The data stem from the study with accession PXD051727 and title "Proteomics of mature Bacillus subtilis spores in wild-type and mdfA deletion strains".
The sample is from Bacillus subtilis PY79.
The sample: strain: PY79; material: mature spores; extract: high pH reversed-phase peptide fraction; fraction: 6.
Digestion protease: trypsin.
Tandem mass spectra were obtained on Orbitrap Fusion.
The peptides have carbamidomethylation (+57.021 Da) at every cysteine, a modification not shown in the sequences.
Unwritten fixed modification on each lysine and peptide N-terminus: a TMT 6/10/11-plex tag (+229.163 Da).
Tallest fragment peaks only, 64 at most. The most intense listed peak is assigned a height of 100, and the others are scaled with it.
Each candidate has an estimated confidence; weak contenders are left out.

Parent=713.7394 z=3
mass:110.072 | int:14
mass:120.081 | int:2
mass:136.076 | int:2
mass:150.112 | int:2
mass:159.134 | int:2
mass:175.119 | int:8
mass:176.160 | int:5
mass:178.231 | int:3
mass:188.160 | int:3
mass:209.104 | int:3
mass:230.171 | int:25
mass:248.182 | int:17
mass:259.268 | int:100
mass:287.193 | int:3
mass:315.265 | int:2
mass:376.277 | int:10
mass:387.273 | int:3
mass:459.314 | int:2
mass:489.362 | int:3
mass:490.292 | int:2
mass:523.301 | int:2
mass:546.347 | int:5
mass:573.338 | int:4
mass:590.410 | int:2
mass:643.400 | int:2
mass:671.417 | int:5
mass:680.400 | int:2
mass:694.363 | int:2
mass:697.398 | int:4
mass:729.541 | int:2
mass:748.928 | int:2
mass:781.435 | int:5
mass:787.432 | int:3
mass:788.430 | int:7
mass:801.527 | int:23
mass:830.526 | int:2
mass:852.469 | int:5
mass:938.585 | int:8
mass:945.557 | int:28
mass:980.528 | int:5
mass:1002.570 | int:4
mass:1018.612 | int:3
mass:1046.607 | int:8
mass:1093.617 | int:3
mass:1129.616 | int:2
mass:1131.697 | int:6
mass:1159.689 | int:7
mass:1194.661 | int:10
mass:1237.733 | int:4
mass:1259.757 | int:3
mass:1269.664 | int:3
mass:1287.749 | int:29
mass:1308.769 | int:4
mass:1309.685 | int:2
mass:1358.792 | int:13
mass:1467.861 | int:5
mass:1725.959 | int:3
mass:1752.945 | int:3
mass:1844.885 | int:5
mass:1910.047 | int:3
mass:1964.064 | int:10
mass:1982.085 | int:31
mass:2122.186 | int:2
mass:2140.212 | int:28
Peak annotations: 175.12: y1 +R; 387.27: y3 +VL; 573.34: y5 +GE; 781.44: y7 +HA; 852.47: y8 +A; 980.53: y9 +Q; 1093.62: y10 +I; 1194.66: y11 +T; 1309.69: y12 +D; 287.19: b1 +G; 830.53: b3 +WK; 945.56: b4 +D; 1046.61: b5 +T; 1159.69: b6 +I; 1287.75: b7 +Q; 1358.79: b8 +A; 1752.95: b12; 1018.61: a5; 1131.70: a6; 1259.76: a7; 110.07: H immonium; 230.17: tag ion
Interpretation: GWKDTIQAHAGEVLR (confidence 0.99)
Bond coverage: 10 of 14
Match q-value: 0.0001
Protein match: Laccase (cotA, P07788)
Residues: 462-476
Taxon: Bacillus subtilis
Neutral mass: 2138.196 Da
Residues the ladder does not order: W2-K3, H9-A10, G11-E12, V13-L14
Further peaks fit a co-eluting peptide: VKDHVAEALQTLK, charge 3, m/z 713.77; its peaks: 376.28: y1; 489.36: y2; 590.41: y3; 801.53: b3; 938.59: b4; 1237.73: b7; 1308.77: b8